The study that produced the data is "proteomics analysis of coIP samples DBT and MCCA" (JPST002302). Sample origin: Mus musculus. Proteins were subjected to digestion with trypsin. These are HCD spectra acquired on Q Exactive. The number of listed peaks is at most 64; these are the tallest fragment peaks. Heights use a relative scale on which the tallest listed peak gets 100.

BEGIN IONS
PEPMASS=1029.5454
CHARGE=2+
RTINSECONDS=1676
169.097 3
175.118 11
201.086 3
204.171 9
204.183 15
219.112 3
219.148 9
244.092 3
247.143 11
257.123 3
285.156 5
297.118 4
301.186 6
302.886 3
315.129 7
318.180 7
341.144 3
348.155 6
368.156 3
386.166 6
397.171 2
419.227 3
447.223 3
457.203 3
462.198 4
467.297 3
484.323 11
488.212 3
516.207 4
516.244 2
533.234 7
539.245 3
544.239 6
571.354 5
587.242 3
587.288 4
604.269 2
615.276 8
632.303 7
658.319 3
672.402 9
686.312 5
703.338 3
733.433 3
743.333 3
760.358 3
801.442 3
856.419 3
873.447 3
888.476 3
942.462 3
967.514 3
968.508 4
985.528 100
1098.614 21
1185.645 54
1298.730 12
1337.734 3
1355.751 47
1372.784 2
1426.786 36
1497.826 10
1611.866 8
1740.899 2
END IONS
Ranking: {"VFAENAAGLSLPSETSPLVR": 0.99}
Modified residues: none
Intensity explained: 84%
Bond coverage: 16 of 19
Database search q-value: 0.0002
Protein match: Titin (Ttn, A2ASS6)
Observed mass: 2057.076 Da
Assigned peaks: {"175.118": "y1", "201.086": "AE internal", "219.112": "FA internal", "219.148": "a2", "244.092": "EN internal", "247.143": "b2", "257.123": "NAA internal", "297.118": "AEN-H2O internal", "315.129": "AEN internal", "318.180": "b3", "348.155": "FAE internal", "386.166": "AENA internal", "419.227": "a4", "447.223": "b4", "462.198": "FAEN internal", "467.297": "y4-NH3", "484.323": "y4", "544.239": "b5-NH3", "571.354": "y5", "615.276": "b6-NH3", "632.303": "b6", "672.402": "y6", "686.312": "b7-NH3", "703.338": "b7", "743.333": "b8-NH3", "760.358": "b8", "801.442": "y7", "856.419": "b9-NH3", "873.447": "b9", "888.476": "y8", "942.462": "b10-H2O", "967.514": "y9-H2O", "968.508": "y9-NH3", "985.528": "y9", "1098.614": "y10", "1185.645": "y11", "1298.730": "y12", "1337.734": "y13-H2O", "1355.751": "y13", "1426.786": "y14", "1497.826": "y15", "1611.866": "y16", "1740.899": "y17"}